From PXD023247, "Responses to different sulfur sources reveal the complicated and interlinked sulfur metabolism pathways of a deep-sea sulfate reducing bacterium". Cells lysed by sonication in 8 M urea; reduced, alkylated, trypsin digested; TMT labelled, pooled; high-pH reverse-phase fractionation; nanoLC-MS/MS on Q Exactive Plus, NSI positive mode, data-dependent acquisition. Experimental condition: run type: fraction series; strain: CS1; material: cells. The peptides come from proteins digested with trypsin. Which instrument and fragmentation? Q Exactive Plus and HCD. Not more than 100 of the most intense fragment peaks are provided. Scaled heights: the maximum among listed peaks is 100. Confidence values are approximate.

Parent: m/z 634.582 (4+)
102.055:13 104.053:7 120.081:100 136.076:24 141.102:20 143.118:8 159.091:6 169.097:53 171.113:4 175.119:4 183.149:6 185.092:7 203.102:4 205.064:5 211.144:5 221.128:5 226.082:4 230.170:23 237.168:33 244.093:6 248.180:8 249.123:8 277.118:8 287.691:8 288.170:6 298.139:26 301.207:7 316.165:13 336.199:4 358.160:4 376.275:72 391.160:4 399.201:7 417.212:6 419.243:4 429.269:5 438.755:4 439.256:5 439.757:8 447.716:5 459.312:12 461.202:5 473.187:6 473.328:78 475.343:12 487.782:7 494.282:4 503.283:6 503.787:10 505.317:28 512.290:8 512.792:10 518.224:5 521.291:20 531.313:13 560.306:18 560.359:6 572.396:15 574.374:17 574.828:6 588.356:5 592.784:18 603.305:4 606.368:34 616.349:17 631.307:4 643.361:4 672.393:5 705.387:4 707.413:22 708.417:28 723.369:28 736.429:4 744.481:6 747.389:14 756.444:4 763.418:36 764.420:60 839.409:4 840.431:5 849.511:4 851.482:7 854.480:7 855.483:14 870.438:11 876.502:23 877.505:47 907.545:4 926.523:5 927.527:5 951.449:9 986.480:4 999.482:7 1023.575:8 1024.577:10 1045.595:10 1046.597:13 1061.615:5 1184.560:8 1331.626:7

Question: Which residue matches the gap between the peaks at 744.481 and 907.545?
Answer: Delta = 163.064; match: tyrosine (Y) (residue mass 163.063).

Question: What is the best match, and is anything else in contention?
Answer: [+229.1629]-QAMYFENAFPAEYGITPK[+229.1629]
Assignment confidence: near certain, 98%

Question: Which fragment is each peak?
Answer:
* 102.055 = imm(E)
* 104.053 = imm(M)
* 120.081 = imm(F)
* 136.076 = imm(Y)
* 230.170 = whole tag
* 237.168 = y2(2+)
* 287.691 = y3(2+)
* 298.139 = PAE internal
* 316.165 = AFP internal
* 376.275 = y1
* 391.160 = FEN internal
* 429.269 = b2
* 461.202 = PAEY internal
* 473.328 = y2
* 518.224 = PAEYG internal
* 560.306 = b3
* 574.374 = y3
* 631.307 = PAEYGI internal
* 723.369 = b4
* 744.481 = y5
* 870.438 = b5
* 907.545 = y6
* 999.482 = b6
* 1184.560 = b8
* 1331.626 = b9